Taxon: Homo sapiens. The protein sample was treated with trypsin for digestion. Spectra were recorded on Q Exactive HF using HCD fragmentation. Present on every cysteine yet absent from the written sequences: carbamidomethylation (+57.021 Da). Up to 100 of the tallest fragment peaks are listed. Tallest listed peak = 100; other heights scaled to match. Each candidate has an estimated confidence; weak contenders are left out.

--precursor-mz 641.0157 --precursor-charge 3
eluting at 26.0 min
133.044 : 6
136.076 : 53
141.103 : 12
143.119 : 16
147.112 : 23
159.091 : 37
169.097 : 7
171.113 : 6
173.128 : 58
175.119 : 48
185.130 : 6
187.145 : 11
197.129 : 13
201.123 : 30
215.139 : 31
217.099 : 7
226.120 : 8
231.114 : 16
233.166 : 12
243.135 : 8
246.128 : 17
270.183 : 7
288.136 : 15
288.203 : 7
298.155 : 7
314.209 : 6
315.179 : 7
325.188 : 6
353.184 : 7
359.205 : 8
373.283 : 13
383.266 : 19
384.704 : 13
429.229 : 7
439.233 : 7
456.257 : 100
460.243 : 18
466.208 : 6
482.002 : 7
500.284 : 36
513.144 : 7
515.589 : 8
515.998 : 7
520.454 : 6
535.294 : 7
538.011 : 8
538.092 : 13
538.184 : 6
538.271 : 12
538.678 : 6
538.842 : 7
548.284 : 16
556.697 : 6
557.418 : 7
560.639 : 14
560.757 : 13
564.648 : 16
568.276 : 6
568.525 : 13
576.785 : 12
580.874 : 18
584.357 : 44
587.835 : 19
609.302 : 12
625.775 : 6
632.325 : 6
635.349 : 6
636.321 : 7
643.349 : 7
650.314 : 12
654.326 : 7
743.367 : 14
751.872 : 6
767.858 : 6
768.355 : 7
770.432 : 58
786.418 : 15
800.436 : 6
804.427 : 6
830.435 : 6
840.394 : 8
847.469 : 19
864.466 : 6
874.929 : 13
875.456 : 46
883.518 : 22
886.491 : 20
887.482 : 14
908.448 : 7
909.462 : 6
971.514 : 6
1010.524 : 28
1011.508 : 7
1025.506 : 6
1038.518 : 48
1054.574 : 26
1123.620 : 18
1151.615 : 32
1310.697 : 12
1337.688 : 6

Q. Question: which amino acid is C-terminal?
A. Arginine, symbol R.

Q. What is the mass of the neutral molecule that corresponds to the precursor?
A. 1920.025 Da, where the mass equals 3 times (m/z − 1.00728).

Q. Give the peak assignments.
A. immonium Y at 136.08, immonium W at 159.09, y1 at 175.12, y3 at 359.21, b9-H2O++ at 429.23, y4-NH3 at 439.23, y4 at 456.26, y5 at 584.36, precursor-NH3+++ at 635.35, y6 at 770.43, b8-H2O at 786.42, b8 at 804.43, b15++ at 830.44, a9 at 847.47, b9 at 875.46, y7 at 883.52, a10 at 1010.52, b10 at 1038.52, a11 at 1123.62, b11 at 1151.62, b12 at 1337.69

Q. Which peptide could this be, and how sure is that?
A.
  RTLTTGSSAYLWKPPSR (confidence 99%)

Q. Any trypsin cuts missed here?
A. The peptide has 1, after R1.

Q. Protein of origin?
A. FYVE and coiled-coil domain-containing protein 1 (FYCO1, Q9BQS8), residues 181 to 197.

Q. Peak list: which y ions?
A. y1, y3, y4, y5, y6 and y7.